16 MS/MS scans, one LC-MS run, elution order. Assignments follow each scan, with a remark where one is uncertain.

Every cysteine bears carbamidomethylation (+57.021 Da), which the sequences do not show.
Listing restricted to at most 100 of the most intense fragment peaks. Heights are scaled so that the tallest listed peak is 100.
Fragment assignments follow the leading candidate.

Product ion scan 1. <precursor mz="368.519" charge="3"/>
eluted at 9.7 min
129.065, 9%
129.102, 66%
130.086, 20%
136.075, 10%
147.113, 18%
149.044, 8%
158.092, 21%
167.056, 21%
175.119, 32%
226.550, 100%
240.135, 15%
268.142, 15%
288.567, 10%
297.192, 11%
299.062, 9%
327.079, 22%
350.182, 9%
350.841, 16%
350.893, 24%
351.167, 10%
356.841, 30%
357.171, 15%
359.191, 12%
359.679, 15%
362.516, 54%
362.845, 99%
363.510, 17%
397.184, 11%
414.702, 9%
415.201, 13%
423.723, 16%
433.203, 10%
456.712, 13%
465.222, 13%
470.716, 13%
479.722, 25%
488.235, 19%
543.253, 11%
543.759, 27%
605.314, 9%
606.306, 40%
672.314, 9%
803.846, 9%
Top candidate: none found

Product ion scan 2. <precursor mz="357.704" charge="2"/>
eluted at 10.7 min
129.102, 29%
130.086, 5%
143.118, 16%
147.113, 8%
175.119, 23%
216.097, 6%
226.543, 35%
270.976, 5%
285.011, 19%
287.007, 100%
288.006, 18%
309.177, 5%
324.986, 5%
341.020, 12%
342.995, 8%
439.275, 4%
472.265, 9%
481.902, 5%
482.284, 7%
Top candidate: unassigned

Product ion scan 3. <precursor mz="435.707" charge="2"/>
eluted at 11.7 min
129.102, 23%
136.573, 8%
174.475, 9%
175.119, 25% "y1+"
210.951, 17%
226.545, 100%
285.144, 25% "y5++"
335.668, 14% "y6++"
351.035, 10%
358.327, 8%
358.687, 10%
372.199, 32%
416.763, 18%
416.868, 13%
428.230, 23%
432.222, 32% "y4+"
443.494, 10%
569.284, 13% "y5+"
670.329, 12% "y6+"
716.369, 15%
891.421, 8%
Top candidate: EATHDAAR
Est. probability: 90%
Modified residues: none; Molecular formula: C34H55N13O14; Calculated monoisotopic mass: 869.3991 Da; Explained intensity: 28%; Residues the ladder does not order: E1-A2, D5-A7

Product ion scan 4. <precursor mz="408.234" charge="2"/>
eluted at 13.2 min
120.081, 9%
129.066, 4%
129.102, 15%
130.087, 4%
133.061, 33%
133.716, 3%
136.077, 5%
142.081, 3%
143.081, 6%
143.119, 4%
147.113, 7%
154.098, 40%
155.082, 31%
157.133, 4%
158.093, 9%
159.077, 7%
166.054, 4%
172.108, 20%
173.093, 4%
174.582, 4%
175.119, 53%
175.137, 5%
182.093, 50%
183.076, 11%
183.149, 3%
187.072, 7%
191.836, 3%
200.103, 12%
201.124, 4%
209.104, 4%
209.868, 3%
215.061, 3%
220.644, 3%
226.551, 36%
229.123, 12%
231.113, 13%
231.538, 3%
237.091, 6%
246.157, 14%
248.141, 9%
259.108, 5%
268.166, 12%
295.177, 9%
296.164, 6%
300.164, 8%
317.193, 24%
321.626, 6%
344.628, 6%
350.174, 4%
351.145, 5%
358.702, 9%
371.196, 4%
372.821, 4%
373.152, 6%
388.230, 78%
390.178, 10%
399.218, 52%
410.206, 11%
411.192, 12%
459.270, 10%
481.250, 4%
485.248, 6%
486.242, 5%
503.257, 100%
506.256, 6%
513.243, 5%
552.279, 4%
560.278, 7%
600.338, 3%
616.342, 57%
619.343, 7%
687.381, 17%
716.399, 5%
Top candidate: unidentified

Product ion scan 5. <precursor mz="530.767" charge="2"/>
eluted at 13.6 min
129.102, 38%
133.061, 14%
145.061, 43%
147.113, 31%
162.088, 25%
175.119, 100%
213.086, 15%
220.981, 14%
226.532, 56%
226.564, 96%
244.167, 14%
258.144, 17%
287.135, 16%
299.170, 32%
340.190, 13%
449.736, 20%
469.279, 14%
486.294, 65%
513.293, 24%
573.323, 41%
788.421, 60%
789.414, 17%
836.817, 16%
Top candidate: no peptide assigned

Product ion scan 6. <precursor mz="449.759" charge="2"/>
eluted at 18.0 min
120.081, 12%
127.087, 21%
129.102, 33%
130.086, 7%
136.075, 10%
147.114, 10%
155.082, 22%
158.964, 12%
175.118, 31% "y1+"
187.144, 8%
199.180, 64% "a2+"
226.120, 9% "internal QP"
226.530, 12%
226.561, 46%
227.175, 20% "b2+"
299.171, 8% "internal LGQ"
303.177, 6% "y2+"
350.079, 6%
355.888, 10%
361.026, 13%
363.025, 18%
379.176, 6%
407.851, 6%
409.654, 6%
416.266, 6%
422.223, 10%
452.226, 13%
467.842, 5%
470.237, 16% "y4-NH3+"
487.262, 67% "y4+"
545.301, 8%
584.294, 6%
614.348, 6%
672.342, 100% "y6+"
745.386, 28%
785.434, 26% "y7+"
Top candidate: ILGQPSQR
Est. probability: 85%
Runners-up: something unlisted (15%)
Modified residues: none; Molecular formula: C38H67N13O12; Calculated monoisotopic mass: 897.5032 Da; Explained intensity: 50%; Residues the ladder does not order: G3-Q4, P5-S6

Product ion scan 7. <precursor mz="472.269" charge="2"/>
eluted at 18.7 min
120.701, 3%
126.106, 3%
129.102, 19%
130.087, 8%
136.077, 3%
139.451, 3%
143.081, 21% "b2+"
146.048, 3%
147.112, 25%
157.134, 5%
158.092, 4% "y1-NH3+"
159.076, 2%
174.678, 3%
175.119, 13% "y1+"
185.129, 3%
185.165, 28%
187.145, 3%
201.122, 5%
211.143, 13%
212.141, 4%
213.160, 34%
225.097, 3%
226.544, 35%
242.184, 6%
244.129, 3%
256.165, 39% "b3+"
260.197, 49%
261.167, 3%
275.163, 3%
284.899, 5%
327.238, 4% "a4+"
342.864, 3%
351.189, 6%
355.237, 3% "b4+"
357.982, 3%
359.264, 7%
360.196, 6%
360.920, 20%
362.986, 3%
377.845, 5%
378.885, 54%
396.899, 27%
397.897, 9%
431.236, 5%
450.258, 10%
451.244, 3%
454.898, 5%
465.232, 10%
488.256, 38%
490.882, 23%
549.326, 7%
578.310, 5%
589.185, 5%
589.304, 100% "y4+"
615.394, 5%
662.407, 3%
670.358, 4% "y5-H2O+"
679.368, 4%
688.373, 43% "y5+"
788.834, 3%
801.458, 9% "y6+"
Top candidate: AALVERER
Est. probability: 25%
Runners-up: something unlisted (75%)
Apparently also in the isolation window: GRHVVLATIGSSSK, charge 3, m/z 471.27; its peaks: y1+ (147.112), b3+ (351.189), b4+ (450.258), y5+ (465.232), b5+ (549.326), y6+ (578.310), b6+ (662.407)

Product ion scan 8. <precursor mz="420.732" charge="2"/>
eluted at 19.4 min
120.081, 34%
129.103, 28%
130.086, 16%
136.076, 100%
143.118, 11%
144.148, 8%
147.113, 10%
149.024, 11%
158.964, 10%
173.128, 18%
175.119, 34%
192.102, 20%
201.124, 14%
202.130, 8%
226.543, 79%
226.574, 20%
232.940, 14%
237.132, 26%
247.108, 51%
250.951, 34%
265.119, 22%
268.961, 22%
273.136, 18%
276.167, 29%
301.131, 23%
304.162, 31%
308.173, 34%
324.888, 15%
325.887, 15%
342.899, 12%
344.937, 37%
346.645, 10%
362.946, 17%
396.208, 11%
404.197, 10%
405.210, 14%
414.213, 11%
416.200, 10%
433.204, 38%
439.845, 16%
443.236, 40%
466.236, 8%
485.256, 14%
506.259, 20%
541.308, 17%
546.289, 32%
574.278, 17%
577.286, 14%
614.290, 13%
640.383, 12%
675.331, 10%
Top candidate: unassigned

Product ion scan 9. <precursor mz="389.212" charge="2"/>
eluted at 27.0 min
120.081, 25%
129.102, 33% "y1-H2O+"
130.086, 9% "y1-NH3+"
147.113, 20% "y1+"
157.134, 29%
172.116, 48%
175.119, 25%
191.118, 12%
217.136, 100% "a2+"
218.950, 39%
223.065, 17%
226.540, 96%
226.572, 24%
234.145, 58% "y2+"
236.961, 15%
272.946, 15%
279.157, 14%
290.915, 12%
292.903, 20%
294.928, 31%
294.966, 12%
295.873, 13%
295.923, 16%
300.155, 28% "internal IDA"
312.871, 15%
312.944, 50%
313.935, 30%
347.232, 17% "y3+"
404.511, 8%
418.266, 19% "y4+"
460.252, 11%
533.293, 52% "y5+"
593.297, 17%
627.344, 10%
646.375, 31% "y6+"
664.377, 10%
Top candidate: MIDALSK
Est. probability: 95%
Modified residues: none; Molecular formula: C33H60N8O11S; Calculated monoisotopic mass: 776.4102 Da; Explained intensity: 37%; Residues the ladder does not order: none

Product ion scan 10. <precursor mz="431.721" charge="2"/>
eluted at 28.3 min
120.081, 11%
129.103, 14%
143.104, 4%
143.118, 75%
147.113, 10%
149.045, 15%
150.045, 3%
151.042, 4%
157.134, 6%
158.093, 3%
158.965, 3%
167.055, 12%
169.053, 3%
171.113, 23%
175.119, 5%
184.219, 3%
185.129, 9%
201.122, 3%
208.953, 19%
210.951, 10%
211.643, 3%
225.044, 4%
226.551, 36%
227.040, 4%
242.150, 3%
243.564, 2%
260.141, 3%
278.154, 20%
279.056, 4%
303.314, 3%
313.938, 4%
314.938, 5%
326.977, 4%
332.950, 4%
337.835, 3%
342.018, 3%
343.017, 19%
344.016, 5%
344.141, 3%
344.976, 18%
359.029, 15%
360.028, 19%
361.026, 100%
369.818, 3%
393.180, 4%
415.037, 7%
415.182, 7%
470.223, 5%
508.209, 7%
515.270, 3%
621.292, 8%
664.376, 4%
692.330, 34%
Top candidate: unknown

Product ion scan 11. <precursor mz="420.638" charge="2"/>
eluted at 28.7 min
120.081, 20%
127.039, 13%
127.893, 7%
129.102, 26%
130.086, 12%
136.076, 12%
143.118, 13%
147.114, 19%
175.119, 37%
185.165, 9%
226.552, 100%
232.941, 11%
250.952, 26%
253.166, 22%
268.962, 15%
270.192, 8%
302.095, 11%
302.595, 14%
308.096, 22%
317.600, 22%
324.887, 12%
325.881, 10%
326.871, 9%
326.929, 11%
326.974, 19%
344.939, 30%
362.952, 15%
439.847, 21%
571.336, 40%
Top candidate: no reliable match

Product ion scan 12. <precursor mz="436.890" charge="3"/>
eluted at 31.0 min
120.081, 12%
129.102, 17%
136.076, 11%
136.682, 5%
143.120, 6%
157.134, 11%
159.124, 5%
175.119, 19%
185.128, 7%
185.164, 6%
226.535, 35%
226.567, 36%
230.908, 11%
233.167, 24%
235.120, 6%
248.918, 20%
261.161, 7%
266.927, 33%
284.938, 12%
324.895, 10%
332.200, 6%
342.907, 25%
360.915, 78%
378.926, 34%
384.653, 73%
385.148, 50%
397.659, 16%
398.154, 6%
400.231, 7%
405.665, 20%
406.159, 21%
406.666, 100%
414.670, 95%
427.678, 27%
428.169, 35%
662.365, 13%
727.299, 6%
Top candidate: no reliable match

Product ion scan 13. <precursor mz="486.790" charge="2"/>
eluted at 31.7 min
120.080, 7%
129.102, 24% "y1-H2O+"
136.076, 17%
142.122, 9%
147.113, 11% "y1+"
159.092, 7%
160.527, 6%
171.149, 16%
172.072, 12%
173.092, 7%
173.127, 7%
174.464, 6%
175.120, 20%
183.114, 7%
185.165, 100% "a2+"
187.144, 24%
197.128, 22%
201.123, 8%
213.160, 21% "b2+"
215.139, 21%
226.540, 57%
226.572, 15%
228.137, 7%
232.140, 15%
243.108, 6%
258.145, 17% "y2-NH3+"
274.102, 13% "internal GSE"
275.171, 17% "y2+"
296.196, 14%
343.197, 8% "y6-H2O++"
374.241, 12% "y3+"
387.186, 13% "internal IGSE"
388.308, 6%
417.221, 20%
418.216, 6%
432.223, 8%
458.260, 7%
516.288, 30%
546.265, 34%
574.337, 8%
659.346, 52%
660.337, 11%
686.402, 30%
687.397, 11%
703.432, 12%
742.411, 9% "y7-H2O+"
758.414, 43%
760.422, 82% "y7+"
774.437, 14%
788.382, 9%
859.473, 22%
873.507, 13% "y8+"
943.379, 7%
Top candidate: VIGSELVQK
Est. probability: 85%
Runners-up: something unlisted (15%)
Modified residues: none; Molecular formula: C43H77N11O14; Calculated monoisotopic mass: 971.5651 Da; Explained intensity: 35%; Residues the ladder does not order: G3-L6
Apparently also in the isolation window: LTVLNAEGR, charge 2, m/z 486.78; its peaks: y1+ (175.120), b2+ (215.139), y2+ (232.140), y4+ (432.223), y5+ (546.265), y6+ (659.346), y7+ (758.414)

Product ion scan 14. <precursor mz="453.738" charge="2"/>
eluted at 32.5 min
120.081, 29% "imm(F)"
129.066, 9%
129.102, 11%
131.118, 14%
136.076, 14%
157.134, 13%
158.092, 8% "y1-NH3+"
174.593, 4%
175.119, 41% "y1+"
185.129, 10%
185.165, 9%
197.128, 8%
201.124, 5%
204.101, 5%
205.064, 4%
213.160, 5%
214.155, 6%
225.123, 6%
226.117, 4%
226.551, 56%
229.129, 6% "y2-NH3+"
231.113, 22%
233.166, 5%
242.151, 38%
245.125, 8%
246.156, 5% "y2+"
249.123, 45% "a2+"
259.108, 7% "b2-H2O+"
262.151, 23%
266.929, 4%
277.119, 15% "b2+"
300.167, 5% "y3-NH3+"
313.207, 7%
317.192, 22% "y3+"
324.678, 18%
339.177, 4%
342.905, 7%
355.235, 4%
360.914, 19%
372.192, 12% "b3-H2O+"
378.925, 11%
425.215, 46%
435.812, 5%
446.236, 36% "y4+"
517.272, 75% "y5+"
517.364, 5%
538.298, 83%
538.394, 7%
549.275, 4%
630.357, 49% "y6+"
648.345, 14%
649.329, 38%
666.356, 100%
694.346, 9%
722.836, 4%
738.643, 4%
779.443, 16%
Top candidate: EFLAEAAR
Est. probability: 95%
Modified residues: none; Molecular formula: C40H63N11O13; Calculated monoisotopic mass: 905.4607 Da; Explained intensity: 34%; Residues the ladder does not order: E1-F2
Apparently also in the isolation window: GAIQLYSR, charge 2, m/z 454.25; its peaks: b2+ (129.066), b3+ (242.151), y2+ (262.151), y3+ (425.215), y4+ (538.298), y5+ (666.356), y6+ (779.443)

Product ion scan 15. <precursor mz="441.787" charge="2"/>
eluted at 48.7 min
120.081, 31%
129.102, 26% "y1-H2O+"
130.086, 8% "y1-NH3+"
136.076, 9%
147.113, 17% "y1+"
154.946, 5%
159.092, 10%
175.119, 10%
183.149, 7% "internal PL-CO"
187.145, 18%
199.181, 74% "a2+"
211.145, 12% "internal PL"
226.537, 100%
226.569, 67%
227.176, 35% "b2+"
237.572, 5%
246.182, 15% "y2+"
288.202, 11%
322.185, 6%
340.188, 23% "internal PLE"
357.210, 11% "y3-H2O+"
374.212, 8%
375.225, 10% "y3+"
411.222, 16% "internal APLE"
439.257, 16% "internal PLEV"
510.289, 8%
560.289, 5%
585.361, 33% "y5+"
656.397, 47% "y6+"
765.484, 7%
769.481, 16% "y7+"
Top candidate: ILAPLEVK
Est. probability: 95%
Modified residues: none; Molecular formula: C42H75N9O11; Calculated monoisotopic mass: 881.5586 Da; Explained intensity: 55%; Residues the ladder does not order: P4-L5

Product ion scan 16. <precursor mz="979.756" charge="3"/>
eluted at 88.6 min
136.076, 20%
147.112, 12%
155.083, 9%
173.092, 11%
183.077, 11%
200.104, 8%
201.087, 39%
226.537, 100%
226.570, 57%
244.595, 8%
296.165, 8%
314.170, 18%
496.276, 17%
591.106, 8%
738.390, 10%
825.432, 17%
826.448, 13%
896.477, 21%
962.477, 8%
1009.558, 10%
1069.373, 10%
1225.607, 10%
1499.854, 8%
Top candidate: no confident match

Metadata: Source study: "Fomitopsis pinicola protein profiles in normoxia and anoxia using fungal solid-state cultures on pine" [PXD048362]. The sample analysed here came from Fomitopsis pinicola. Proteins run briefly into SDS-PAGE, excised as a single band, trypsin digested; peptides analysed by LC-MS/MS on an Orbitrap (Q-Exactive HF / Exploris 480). For digestion, trypsin was used. The mass spectrometer was Orbitrap Exploris 480.